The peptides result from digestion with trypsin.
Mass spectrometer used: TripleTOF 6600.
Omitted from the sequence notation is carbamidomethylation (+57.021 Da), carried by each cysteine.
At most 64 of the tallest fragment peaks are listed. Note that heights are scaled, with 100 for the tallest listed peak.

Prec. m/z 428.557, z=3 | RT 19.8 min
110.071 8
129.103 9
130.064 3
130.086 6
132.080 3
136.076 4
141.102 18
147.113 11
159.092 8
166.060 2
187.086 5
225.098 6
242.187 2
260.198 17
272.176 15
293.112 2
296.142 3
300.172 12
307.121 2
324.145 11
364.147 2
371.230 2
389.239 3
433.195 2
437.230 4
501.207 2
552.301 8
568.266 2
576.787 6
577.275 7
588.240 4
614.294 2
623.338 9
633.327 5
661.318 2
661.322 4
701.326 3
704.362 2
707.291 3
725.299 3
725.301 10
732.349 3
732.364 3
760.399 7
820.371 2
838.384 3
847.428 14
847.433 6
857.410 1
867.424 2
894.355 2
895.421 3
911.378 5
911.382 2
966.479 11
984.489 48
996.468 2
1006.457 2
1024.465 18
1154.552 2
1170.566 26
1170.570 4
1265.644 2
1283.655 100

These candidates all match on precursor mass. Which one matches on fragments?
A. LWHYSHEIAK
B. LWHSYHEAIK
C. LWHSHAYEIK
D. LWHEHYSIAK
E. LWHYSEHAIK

Answer: C (LWHSHAYEIK).

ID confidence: 0.99
What each peak is: precursor at 1283.655 | y8 at 984.489 | b8 at 1024.465 | y2 at 260.198 | a2 at 272.176 | y7 at 847.428 | b2 at 300.172 | y8-H2O at 966.479 | WH internal at 324.145 | y1 at 147.113 | y5 at 623.338 | y1-H2O at 129.103 | y4 at 552.301 | H immonium at 110.071 | W immonium at 159.092 | y9-NH3 2+ at 577.275 | y6 at 760.399 | HS internal at 225.098 | y1-NH3 at 130.086 | y9-H2O 2+ at 576.787 | a5 at 633.327 | b3 at 437.230 | b5 at 661.322 | Y immonium at 136.076 | y9 at 1170.570 | b6 at 732.364 | y3 at 389.239 | b7 at 895.421 | a8 at 996.468 | y3-H2O at 371.230 | b8-H2O at 1006.457 | HAYE internal at 501.207 | a7 at 867.424 | y2-H2O at 242.187 | a6 at 704.362 | AYE internal at 364.147 | HSHA internal at 433.195 | YE internal at 293.112